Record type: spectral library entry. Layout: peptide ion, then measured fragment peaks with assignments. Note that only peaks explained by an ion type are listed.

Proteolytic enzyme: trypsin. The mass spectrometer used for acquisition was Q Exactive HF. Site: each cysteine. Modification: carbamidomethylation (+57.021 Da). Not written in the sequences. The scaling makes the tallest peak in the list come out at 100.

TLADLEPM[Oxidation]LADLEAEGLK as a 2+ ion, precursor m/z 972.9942
{"mz": 147.113, "int": 17} = y1
{"mz": 187.144, "int": 97} = a2
{"mz": 197.129, "int": 16} = b2-18
{"mz": 215.139, "int": 98} = b2
{"mz": 245.096, "int": 15} = internal PM[Oxidation]
{"mz": 300.155, "int": 23} = internal LAD
{"mz": 317.216, "int": 13} = y3
{"mz": 383.192, "int": 42} = b4-18
{"mz": 401.202, "int": 26} = b4
{"mz": 496.271, "int": 12} = b5-18
{"mz": 517.299, "int": 14} = y5
{"mz": 544.242, "int": 14} = internal PM[Oxidation]LAD
{"mz": 646.346, "int": 16} = y6
{"mz": 759.416, "int": 17} = y7
{"mz": 874.451, "int": 14} = y8
{"mz": 913.462, "int": 97} = y17-18^2
{"mz": 945.487, "int": 22} = y9
{"mz": 1058.578, "int": 14} = y10
{"mz": 1238.668, "int": 100} = y12-64
{"mz": 1302.654, "int": 55} = y12
Chance of being right: 0.99

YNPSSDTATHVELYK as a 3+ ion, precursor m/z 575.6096
{"mz": 129.102, "int": 19} = y1-18
{"mz": 130.086, "int": 11} = y1-17
{"mz": 136.075, "int": 100} = Y immonium
{"mz": 147.113, "int": 20} = y1
{"mz": 250.117, "int": 6} = a2
{"mz": 261.087, "int": 14} = b2-17
{"mz": 278.114, "int": 15} = b2
{"mz": 310.176, "int": 8} = y2
{"mz": 387.148, "int": 5} = internal PSSD
{"mz": 483.240, "int": 3} = y13^3
{"mz": 552.303, "int": 6} = y4
{"mz": 623.300, "int": 3} = y11-18^2
{"mz": 632.314, "int": 3} = y11^2
{"mz": 651.371, "int": 5} = y5
{"mz": 675.829, "int": 4} = y12^2
{"mz": 676.328, "int": 6} = y12^2+i
{"mz": 724.353, "int": 4} = y13^2
{"mz": 788.428, "int": 4} = y6
{"mz": 889.476, "int": 5} = y7
{"mz": 1061.555, "int": 3} = y9
{"mz": 1263.631, "int": 4} = y11
{"mz": 1350.643, "int": 3} = y12
Chance of being right: 0.99

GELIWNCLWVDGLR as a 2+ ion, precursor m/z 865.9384
{"mz": 133.043, "int": 5} = C(cam) immonium
{"mz": 143.118, "int": 5} = internal GL-28
{"mz": 158.092, "int": 2} = y1-17
{"mz": 159.076, "int": 14} = a2
{"mz": 159.092, "int": 35} = W immonium
{"mz": 171.113, "int": 5} = internal GL
{"mz": 175.119, "int": 27} = y1
{"mz": 187.071, "int": 58} = b2
{"mz": 199.180, "int": 13} = internal LI-28
{"mz": 215.138, "int": 5} = internal EL-28
{"mz": 227.175, "int": 3} = internal LI
{"mz": 243.132, "int": 6} = internal EL
{"mz": 246.126, "int": 4} = internal CL-28
{"mz": 272.161, "int": 13} = a3
{"mz": 274.120, "int": 4} = internal CL
{"mz": 275.081, "int": 4} = internal NC
{"mz": 286.140, "int": 2} = internal DGL
{"mz": 300.154, "int": 89} = b3
{"mz": 301.128, "int": 5} = internal WN
{"mz": 345.224, "int": 100} = y3
{"mz": 385.244, "int": 8} = a4
{"mz": 388.164, "int": 6} = internal NCL
{"mz": 413.242, "int": 10} = b4
{"mz": 443.223, "int": 4} = y4-17
{"mz": 460.200, "int": 2} = internal CLW
{"mz": 460.254, "int": 17} = y4
{"mz": 559.321, "int": 23} = y5
{"mz": 574.241, "int": 6} = internal IWNC
{"mz": 599.318, "int": 6} = b5
{"mz": 745.398, "int": 37} = y6
{"mz": 857.419, "int": 2} = parent-17^2
{"mz": 858.482, "int": 23} = y7
{"mz": 1001.484, "int": 3} = y8-17
{"mz": 1018.512, "int": 35} = y8
{"mz": 1115.531, "int": 9} = y9-17
{"mz": 1132.554, "int": 65} = y9
{"mz": 1301.611, "int": 8} = y10-17
{"mz": 1318.633, "int": 86} = y10
{"mz": 1431.721, "int": 11} = y11
Chance of being right: 0.99

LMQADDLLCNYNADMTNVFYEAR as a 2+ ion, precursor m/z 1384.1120
{"mz": 200.102, "int": 5} = internal QA
{"mz": 217.136, "int": 24} = a2
{"mz": 227.175, "int": 5} = internal LL
{"mz": 229.117, "int": 4} = internal DL
{"mz": 245.131, "int": 22} = b2
{"mz": 246.156, "int": 84} = y2
{"mz": 260.105, "int": 23} = internal MQ
{"mz": 302.096, "int": 17} = internal ADD
{"mz": 315.127, "int": 21} = internal QAD
{"mz": 331.144, "int": 7} = internal MQA
{"mz": 342.201, "int": 12} = internal DLL
{"mz": 344.144, "int": 15} = internal DDL
{"mz": 357.184, "int": 4} = y3-18
{"mz": 373.191, "int": 31} = b3
{"mz": 375.197, "int": 33} = y3
{"mz": 415.182, "int": 20} = internal ADDL
{"mz": 430.157, "int": 28} = internal QADD
{"mz": 444.225, "int": 6} = b4
{"mz": 446.171, "int": 14} = internal MQAD
{"mz": 457.226, "int": 5} = internal DDLL
{"mz": 538.260, "int": 55} = y4
{"mz": 559.250, "int": 6} = b5
{"mz": 646.284, "int": 6} = a6
{"mz": 656.260, "int": 20} = b6-18
{"mz": 668.302, "int": 5} = y5-17
{"mz": 674.279, "int": 27} = b6
{"mz": 685.329, "int": 100} = y5
{"mz": 759.370, "int": 11} = a7
{"mz": 769.365, "int": 6} = b7-18
{"mz": 784.394, "int": 27} = y6
{"mz": 787.368, "int": 21} = b7
{"mz": 788.355, "int": 4} = y13-18^2
{"mz": 881.412, "int": 4} = y7-17
{"mz": 898.441, "int": 43} = y7
{"mz": 999.484, "int": 40} = y8
{"mz": 1130.527, "int": 94} = y9
{"mz": 1245.553, "int": 47} = y10
{"mz": 1316.594, "int": 45} = y11
{"mz": 1413.590, "int": 17} = y12-17
{"mz": 1430.629, "int": 70} = y12
{"mz": 1576.661, "int": 4} = y13-17
{"mz": 1593.699, "int": 48} = y13
{"mz": 1690.705, "int": 11} = y14-17
{"mz": 1707.740, "int": 54} = y14
{"mz": 1849.773, "int": 5} = y15-18
{"mz": 1850.769, "int": 25} = y15-17
{"mz": 1851.747, "int": 24} = b16-18
{"mz": 1867.778, "int": 91} = y15
{"mz": 1963.825, "int": 12} = y16-17
{"mz": 1980.867, "int": 45} = y16
{"mz": 2208.986, "int": 7} = y18
{"mz": 2323.998, "int": 6} = y19
Chance of being right: 0.99